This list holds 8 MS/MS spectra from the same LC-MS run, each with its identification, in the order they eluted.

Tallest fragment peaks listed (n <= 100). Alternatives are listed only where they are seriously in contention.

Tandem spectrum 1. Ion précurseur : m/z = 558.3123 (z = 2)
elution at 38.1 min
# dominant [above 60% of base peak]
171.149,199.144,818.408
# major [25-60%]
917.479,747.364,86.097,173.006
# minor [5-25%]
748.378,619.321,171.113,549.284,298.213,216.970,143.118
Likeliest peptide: VVVAGATGQTGR - 90%
PTMs: none
What each peak is: 143.118 [int. VA-CO], 171.113 [int. VA], 171.149 [a2], 199.144 [b2], 298.213 [b3], 619.321 [y6], 747.364 [y8], 818.408 [y9], 917.479 [y10]

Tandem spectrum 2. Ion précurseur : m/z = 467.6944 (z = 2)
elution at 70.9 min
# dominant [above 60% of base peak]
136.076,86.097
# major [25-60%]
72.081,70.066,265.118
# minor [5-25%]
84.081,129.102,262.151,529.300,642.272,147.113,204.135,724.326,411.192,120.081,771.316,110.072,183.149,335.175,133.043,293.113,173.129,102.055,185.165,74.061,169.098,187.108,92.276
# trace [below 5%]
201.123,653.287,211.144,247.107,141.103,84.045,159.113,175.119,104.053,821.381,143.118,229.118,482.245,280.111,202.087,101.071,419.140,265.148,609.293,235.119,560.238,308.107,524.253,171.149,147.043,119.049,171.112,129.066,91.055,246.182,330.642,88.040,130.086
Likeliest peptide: YEC[+57.0215]FMGK - 99%
PTMs: carbamidomethylation on C3
What each peak is: 84.045 [imm(E-H2O)], 84.081 [imm(K-NH3)], 102.055 [imm(E)], 104.053 [imm(M)], 120.081 [imm(F)], 129.102 [y1-H2O], 130.086 [y1-NH3], 133.043 [imm(C(cam))], 136.076 [imm(Y)], 147.113 [y1], 187.108 [y2-NH3], 204.135 [y2], 265.118 [a2], 293.113 [b2], 335.175 [y3], 482.245 [y4], 642.272 [y5], 771.316 [y6]

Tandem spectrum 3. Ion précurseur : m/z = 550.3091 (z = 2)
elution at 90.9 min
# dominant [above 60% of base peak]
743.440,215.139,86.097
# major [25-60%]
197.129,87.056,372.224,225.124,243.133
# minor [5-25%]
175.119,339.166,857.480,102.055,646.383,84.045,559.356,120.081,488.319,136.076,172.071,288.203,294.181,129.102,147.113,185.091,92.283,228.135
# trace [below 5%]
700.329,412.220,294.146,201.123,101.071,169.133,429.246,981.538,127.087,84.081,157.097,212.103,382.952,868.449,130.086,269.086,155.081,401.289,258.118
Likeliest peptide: ELNPSASIIR - 99%
PTMs: none
What each peak is: 84.045 [imm(E-H2O)], 86.097 [imm(L/I)], 87.056 [imm(N)], 102.055 [a1], 157.097 [int. PS-CO], 175.119 [y1], 185.091 [int. PS], 201.123 [int. SI], 212.103 [int. NP], 215.139 [a2], 225.124 [b2-H2O], 228.135 [int. LN], 243.133 [b2], 288.203 [y2], 339.166 [b3-H2O], 372.224 [y7²⁺], 401.289 [y3], 412.220 [int. LNPS], 429.246 [y8²⁺], 488.319 [y4], 559.356 [y5], 646.383 [y6], 743.440 [y7], 857.480 [y8]

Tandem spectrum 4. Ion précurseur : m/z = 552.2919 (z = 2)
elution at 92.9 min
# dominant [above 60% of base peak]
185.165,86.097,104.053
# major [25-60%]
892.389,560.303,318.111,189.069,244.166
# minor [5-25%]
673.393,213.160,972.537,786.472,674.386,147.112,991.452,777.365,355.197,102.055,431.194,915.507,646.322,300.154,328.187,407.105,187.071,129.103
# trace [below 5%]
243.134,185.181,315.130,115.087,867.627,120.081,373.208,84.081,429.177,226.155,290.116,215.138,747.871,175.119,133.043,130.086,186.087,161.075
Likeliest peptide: MGELLGQEVK - 99%
PTMs: none
What each peak is: 84.081 [imm(K-NH3)], 86.097 [imm(L/I)], 102.055 [imm(E)], 104.053 [imm(M)], 129.103 [y1-H2O], 130.086 [y1-NH3], 147.112 [y1], 161.075 [a2], 186.087 [int. GQ], 187.071 [int. GE], 189.069 [b2], 215.138 [int. EL-CO], 243.134 [int. EL], 290.116 [a3], 300.154 [int. GEL], 315.130 [int. GQE], 318.111 [b3], 431.194 [b4], 560.303 [y5], 673.393 [y6], 786.472 [y7], 915.507 [y8], 972.537 [y9]

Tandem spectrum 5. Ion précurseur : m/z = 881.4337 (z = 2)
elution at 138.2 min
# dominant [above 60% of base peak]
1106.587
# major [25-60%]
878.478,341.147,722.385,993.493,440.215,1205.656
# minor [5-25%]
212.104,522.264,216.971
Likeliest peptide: SEPNEVIDGVSLPSYR - 90%
PTMs: none
What each peak is: 212.104 [int. PN], 341.147 [int. EPN], 440.215 [int. PNEV], 522.264 [y4], 722.385 [y6], 878.478 [y8], 993.493 [y9], 1106.587 [y10], 1205.656 [y11]

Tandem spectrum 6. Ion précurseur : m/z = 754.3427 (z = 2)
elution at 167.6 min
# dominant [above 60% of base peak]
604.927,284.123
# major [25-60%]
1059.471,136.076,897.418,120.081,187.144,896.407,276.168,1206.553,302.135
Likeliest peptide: DSVFYDLYNDTR - 90%
PTMs: none
What each peak is: 120.081 [imm(F)], 136.076 [imm(Y)], 276.168 [y2], 284.123 [b3-H2O], 302.135 [b3], 896.407 [y7], 897.418 [y7 isotope], 1059.471 [y8], 1206.553 [y9]

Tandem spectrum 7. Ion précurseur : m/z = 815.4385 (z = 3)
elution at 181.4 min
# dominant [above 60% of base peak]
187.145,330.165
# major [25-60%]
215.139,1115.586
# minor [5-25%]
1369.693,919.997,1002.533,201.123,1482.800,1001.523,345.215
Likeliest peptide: TLDIYTAALLAEQNTDRPLPTK - 90%
PTMs: none
What each peak is: 187.145 [a2], 215.139 [b2], 330.165 [b3], 345.215 [y3], 919.997 [y17²⁺], 1001.523 [y18²⁺], 1115.586 [y20²⁺], 1369.693 [y12], 1482.800 [y13]

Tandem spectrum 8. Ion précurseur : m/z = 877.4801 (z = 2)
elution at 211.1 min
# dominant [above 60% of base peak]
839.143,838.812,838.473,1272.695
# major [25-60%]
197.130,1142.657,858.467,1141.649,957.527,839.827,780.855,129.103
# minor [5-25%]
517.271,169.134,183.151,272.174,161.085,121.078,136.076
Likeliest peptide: DGLPVMALVELVSSAPR - 90%
PTMs: none
What each peak is: 272.174 [y2], 517.271 [y5], 858.467 [y8], 957.527 [y9], 1141.649 [y11], 1142.657 [y11 isotope], 1272.695 [y12]

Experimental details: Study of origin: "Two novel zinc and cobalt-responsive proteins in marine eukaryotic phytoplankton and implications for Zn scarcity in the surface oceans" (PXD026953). Sample details: organism: Thalassiosira pseudonana; strain: CCMP1335; material: whole cells; treatment: zinc added (no cobalt); time: log phase; medium: EDTA-buffered trace metal seawater medium. The digest was prepared with trypsin. Analysis was carried out on Q Exactive.